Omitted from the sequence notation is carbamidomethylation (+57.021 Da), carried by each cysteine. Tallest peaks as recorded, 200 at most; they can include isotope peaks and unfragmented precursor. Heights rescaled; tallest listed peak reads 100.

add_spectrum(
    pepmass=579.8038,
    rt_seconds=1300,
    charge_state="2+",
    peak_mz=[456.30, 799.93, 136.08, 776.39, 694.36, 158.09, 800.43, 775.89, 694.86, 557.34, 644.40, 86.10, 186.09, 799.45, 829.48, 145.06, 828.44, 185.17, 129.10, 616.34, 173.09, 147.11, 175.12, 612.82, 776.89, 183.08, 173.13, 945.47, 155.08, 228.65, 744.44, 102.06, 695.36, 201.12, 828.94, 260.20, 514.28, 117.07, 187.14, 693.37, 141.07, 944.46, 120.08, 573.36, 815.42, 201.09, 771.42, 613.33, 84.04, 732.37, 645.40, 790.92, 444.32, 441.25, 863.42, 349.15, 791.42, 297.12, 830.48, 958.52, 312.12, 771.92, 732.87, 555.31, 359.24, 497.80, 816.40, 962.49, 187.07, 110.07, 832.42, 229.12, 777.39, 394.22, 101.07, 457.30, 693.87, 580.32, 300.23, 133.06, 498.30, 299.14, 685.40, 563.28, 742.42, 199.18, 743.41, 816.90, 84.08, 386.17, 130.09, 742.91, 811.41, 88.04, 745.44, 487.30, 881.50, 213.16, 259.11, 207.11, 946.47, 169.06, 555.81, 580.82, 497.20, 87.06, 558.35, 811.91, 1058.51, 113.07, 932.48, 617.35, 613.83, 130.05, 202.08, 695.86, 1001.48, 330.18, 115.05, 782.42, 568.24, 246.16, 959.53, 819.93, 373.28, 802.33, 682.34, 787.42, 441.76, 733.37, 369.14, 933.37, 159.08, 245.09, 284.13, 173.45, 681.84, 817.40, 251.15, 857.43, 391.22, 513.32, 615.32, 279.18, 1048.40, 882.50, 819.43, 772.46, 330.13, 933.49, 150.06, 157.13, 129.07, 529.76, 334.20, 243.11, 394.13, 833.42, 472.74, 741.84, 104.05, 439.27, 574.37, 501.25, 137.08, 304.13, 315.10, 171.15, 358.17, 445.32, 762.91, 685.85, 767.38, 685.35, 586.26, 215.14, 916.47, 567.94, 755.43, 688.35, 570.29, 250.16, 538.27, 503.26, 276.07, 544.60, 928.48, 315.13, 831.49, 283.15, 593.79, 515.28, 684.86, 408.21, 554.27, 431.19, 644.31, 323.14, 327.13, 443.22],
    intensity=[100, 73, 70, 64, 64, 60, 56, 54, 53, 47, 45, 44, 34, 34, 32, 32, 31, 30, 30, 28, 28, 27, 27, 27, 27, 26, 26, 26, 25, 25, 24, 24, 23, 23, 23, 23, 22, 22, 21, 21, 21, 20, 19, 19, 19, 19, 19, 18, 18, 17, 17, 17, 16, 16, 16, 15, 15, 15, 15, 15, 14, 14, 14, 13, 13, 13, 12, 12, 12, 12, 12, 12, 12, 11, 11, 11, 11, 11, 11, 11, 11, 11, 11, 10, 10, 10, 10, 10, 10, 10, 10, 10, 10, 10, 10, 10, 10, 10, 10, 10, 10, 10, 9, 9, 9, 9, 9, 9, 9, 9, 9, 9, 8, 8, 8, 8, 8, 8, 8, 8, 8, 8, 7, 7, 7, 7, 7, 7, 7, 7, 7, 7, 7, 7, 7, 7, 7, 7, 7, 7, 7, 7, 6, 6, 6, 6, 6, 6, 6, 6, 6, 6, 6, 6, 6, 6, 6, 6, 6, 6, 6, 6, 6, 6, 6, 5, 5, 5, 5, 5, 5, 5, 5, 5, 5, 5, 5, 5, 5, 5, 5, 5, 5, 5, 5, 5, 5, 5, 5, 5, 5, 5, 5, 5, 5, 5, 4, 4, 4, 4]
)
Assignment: EAEGQAEAILK
Conf.: near certain
Molecular formula: C49H83N13O19
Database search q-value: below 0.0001
Fragment matches:
147.11	y_1
260.20	y_2
373.28	y_3
444.32	y_4
573.36	y_5
644.40	y_6
772.46	y_7
829.48	y_8
958.52	y_9
201.09	b_2
330.13	b_3
129.10	y_1-18
130.09	y_1-17
755.43	y_7-17
183.08	b_2-18
312.12	b_3-18
369.14	b_4-18
497.20	b_5-18
568.24	b_6-18
102.06	a_1
173.09	a_2
84.04	immonium E-18
84.08	immonium K-17
86.10	immonium L/I
101.07	immonium Q
445.32	y_4 M+1
574.37	y_5 M+1
645.40	y_6 M+1
830.48	y_8 M+1
831.49	y_8 M+2
959.53	y_9 M+1

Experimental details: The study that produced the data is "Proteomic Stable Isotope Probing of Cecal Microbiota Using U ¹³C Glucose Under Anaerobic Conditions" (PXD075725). Recorded for this sample: organism: mouse cecal microbiota; treatment: 100% U-13C glucose labelling; medium: deoxygenated M9 medium with 0.3 g/L sodium thioglycolate; setting: anaerobic incubation. The peptides result from digestion with trypsin. Mass spectrometer: Orbitrap Fusion Lumos. Fragmentation method: HCD.